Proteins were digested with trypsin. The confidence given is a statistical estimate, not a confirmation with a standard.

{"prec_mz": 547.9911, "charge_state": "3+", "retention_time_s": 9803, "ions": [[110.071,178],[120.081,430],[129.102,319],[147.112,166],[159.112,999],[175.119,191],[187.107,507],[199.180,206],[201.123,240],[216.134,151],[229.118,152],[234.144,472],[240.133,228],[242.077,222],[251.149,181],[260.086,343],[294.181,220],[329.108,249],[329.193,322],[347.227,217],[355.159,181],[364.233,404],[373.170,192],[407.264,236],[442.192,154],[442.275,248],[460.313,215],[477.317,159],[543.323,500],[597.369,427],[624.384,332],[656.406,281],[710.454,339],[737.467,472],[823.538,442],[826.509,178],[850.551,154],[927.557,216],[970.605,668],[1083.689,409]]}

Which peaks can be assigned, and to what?
y1 +K 147.112 | y2 +S 234.144 | y3 +I 347.227 | y4 +L 460.313 | y5 +H 597.369 | y6 +L 710.454 | y7 +L 823.538 | y8 +F 970.605 | y9 +L 1083.689 | b2 +VS 187.107 | y1-H2O 129.102 | y2-H2O 216.134 | a2 159.112 | int SL 201.123 | int SDG-H2O 242.077 | int LH 251.149 | int SDG 260.086 | int LLH 364.233 | int DGSL 373.170 | int LLHL 477.317 | imm H 110.071 | imm F 120.081

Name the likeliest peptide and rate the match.
#1 VSDGSLLFLLHLISK | 99%